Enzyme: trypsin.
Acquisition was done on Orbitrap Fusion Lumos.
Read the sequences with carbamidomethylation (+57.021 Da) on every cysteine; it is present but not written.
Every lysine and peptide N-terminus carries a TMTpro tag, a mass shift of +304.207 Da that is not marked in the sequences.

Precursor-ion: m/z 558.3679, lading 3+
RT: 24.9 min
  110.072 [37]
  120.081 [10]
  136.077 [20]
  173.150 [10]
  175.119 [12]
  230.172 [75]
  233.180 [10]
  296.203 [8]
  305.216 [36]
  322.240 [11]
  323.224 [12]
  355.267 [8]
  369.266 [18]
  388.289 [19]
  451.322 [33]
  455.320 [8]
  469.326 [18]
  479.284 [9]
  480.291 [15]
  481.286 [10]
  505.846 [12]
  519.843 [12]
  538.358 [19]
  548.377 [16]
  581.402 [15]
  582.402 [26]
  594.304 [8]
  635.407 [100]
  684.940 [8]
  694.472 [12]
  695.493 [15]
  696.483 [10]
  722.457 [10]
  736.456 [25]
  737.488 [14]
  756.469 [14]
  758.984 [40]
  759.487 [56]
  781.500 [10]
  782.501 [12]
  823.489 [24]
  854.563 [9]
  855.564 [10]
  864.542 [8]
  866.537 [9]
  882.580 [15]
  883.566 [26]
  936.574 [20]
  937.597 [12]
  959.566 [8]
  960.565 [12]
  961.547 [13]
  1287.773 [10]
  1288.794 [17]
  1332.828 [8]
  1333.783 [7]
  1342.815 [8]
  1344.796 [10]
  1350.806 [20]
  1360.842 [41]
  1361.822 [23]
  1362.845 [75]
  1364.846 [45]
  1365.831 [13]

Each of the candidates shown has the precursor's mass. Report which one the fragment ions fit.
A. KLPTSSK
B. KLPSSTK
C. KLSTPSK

C - KLSTPSK. Tally of matched b and y ions: 5 for A, 4 for B and 9 for C.

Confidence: high
Matched peaks: 451.322 (y1), 538.358 (y2), 635.407 (y3), 736.456 (y4), 823.489 (y5), 936.574 (y6), 369.266 (b1^2+), 469.326 (b3^2+), 519.843 (b4^2+), 305.216 (whole tag)